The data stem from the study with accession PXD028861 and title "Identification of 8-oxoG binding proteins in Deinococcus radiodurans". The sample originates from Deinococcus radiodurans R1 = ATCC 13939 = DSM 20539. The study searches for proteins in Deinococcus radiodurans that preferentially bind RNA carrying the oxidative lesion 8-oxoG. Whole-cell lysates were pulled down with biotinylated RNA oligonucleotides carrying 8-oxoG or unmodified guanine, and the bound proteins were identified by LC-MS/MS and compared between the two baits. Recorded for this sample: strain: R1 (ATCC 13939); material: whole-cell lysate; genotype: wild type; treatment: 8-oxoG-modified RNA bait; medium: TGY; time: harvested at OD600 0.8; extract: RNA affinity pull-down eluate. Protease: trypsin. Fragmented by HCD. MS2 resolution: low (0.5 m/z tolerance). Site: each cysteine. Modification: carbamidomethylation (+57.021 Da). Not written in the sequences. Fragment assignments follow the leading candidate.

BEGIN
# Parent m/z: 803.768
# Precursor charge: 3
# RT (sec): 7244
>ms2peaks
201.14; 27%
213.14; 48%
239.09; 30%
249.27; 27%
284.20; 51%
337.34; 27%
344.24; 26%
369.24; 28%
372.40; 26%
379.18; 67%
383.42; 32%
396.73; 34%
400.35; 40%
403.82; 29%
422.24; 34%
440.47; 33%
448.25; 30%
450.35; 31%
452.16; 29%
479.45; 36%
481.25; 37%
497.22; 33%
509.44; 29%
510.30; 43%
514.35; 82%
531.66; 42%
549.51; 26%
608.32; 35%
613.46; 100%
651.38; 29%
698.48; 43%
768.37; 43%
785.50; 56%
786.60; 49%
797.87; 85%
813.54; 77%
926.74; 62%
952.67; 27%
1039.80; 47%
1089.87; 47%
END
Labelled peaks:
400.35  y3
514.35  y4
613.46  y5
813.54  y7
926.74  y8
1039.80  y9
379.18  b4
450.35  b5
797.87  parent-H2O+++
Peptide: (-17.03)-QGLPAGPINNPGEAALLSIVNPQR (fairly high)
Formula: C106H173N31O33
Theoretical neutral mass: 2408.2812 Da
Bond coverage: 8 of 23
Source protein: Endolytic murein transglycosylase (mltG, Q9RRE0)
Protein positions: 285-308